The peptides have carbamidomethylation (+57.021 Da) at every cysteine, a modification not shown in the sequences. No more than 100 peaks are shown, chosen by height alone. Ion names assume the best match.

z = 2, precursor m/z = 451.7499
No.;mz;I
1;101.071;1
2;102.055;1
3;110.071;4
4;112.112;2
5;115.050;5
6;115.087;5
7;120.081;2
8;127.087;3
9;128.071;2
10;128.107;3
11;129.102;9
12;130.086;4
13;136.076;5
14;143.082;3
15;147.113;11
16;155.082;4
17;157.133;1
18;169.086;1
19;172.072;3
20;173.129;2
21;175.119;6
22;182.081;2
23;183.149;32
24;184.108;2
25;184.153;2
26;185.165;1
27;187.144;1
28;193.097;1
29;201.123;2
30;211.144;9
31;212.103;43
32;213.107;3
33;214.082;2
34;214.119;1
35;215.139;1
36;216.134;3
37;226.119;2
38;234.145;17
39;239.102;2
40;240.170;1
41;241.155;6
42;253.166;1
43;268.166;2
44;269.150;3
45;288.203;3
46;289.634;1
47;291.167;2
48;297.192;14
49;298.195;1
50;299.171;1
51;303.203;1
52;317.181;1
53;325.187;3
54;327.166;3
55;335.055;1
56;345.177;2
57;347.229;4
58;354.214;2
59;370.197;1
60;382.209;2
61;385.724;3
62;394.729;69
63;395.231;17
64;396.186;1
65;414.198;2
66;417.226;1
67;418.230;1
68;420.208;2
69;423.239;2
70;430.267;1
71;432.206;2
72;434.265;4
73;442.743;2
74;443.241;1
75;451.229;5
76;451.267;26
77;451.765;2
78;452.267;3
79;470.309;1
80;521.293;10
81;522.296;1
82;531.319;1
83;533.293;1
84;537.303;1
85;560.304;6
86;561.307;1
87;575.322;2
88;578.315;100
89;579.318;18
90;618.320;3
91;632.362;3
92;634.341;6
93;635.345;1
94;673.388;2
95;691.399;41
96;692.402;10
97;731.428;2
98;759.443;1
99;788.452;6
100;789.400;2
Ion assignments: 147.113 -> y1, 234.145 -> y2, 347.229 -> y3, 434.265 -> y4, 521.293 -> y5, 578.315 -> y6, 691.399 -> y7, 788.452 -> y8, 394.729 -> y8++, 423.239 -> y9++, 115.050 -> b2, 212.103 -> b3, 325.187 -> b4, 382.209 -> b5, 129.102 -> y1-H2O, 130.086 -> y1-NH3, 216.134 -> y2-H2O, 560.304 -> y6-H2O, 673.388 -> y7-H2O, 385.724 -> y8-H2O++, 184.108 -> a3, 297.192 -> a4, 354.214 -> a5, 442.743 -> precursor-H2O++, 127.087 -> internal GP-CO, 155.082 -> internal GP, 173.129 -> internal SL-CO, 183.149 -> internal PL-CO, 201.123 -> internal SL, 211.144 -> internal PL, 268.166 -> internal GPL, 345.177 -> internal LGSS, 184.153 -> internal PL-CO 13C, 213.107 -> b3 13C, 298.195 -> a4 13C, 395.231 -> y8++ 13C, 443.241 -> precursor-H2O++ 13C, 522.296 -> y5 13C, 561.307 -> y6-H2O 13C, 579.318 -> y6 13C, 692.402 -> y7 13C
Putative peptide: GGPLGSSLSK
How sure: near certain, 99%
Chemical formula: C38H67N11O14 | Intensity explained: 76% | Backbone bonds with an ion: 9 of 9 | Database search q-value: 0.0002 | Measured neutral mass: 901.485 Da | Residues the ladder does not order: none

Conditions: The protease here was trypsin. Setup: Orbitrap Exploris 480, HCD.